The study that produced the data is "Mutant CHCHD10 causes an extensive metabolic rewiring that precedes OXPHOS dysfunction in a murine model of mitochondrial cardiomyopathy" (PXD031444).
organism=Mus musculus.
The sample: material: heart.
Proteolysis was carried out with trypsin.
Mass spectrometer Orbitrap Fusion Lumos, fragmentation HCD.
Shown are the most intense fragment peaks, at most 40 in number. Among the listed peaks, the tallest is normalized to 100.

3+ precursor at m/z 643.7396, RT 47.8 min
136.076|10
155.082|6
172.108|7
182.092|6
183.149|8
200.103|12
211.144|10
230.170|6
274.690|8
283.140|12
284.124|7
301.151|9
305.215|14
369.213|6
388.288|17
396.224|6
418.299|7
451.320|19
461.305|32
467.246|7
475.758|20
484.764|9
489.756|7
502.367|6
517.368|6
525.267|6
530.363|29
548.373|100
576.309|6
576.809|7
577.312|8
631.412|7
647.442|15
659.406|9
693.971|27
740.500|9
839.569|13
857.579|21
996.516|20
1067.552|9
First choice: QATLEPK(+304.21)PIVPK(+304.21) [confident]
Chemical formula: C77[13C]14H155N17[15N]4O23
Precursor error: +0.7 ppm
Explained intensity: 64%
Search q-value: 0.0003
Protein match: Junctophilin-2 (Jph2, Q9ET78)
Taxon: Mus musculus
Residues whose order the peaks leave open: Q1-A2, L4-E5, P6-K7, P8-I9
Interpreted peaks:
* 451.320 = y1
* 548.373 = y2
* 274.690 = y2^2+
* 647.442 = y3
* 857.579 = y5
* 693.971 = y7^2+
* 200.103 = b2
* 301.151 = b3
* 530.363 = y2-H2O
* 182.092 = b2-H2O
* 283.140 = b3-H2O
* 284.124 = b3-NH3
* 396.224 = b4-H2O
* 525.267 = b5-H2O
* 172.108 = a2
* 183.149 = int PI-CO
* 211.144 = int PI
* 659.406 = int EPK(+304.21)
* 740.500 = int PK(+304.21)PI
* 839.569 = int PK(+304.21)PIV
* 305.215 = tag ion